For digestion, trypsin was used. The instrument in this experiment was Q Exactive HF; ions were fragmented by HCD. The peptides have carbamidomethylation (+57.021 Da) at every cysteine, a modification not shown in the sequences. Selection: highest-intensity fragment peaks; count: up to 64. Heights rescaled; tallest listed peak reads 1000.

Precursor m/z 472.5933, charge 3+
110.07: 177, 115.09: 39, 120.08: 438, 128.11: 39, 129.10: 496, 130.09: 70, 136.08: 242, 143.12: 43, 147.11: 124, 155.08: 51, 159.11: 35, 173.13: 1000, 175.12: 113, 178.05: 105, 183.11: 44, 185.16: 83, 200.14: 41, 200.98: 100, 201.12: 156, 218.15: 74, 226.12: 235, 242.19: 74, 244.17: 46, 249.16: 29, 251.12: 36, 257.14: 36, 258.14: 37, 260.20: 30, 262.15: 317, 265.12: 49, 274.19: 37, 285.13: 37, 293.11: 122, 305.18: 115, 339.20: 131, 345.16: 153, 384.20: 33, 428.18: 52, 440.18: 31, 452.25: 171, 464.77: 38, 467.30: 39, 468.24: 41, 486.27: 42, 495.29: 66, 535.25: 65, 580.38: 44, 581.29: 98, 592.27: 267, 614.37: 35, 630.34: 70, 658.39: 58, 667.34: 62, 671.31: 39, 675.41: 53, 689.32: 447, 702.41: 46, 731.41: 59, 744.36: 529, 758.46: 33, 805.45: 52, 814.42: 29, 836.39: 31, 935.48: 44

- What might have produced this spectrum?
  * LKPQIFPGGTDSR 99%

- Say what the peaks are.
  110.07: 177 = unassigned, 115.09: 39 = unassigned, 120.08: 438 = imm. F, 128.11: 39 = unassigned, 129.10: 496 = unassigned, 130.09: 70 = unassigned, 136.08: 242 = unassigned, 143.12: 43 = unassigned, 147.11: 124 = unassigned, 155.08: 51 = unassigned, 159.11: 35 = unassigned, 173.13: 1000 = unassigned, 175.12: 113 = y1, 178.05: 105 = unassigned, 183.11: 44 = unassigned, 185.16: 83 = unassigned, 200.14: 41 = unassigned, 200.98: 100 = unassigned, 201.12: 156 = unassigned, 218.15: 74 = unassigned, 226.12: 235 = unassigned, 242.19: 74 = b2, 244.17: 46 = unassigned, 249.16: 29 = unassigned, 251.12: 36 = unassigned, 257.14: 36 = unassigned, 258.14: 37 = unassigned, 260.20: 30 = unassigned, 262.15: 317 = y2, 265.12: 49 = unassigned, 274.19: 37 = unassigned, 285.13: 37 = unassigned, 293.11: 122 = unassigned, 305.18: 115 = unassigned, 339.20: 131 = int. PQI, 345.16: 153 = y7(2+), 384.20: 33 = unassigned, 428.18: 52 = int. PGGTD, 440.18: 31 = unassigned, 452.25: 171 = unassigned, 464.77: 38 = unassigned, 467.30: 39 = b4, 468.24: 41 = unassigned, 486.27: 42 = int. PQIF, 495.29: 66 = unassigned, 535.25: 65 = y5, 580.38: 44 = b5, 581.29: 98 = unassigned, 592.27: 267 = y6, 614.37: 35 = unassigned, 630.34: 70 = unassigned, 658.39: 58 = unassigned, 667.34: 62 = unassigned, 671.31: 39 = y7-H2O, 675.41: 53 = unassigned, 689.32: 447 = y7, 702.41: 46 = unassigned, 731.41: 59 = unassigned, 744.36: 529 = unassigned, 758.46: 33 = unassigned, 805.45: 52 = unassigned, 814.42: 29 = unassigned, 836.39: 31 = y8, 935.48: 44 = unassigned

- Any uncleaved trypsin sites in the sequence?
  Missed sites: 0.

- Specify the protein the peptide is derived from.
  N-acyl-aliphatic-L-amino acid amidohydrolase (GEV33_014350, A0A8J6H5G1), residues 998 to 1010.

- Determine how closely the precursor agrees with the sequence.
  Expected m/z 472.5929; deviation +0.9 ppm.

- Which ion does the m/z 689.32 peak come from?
  m/z 689.32 represents y7, namely the last 7 residues (PGGTDSR), charge 1+.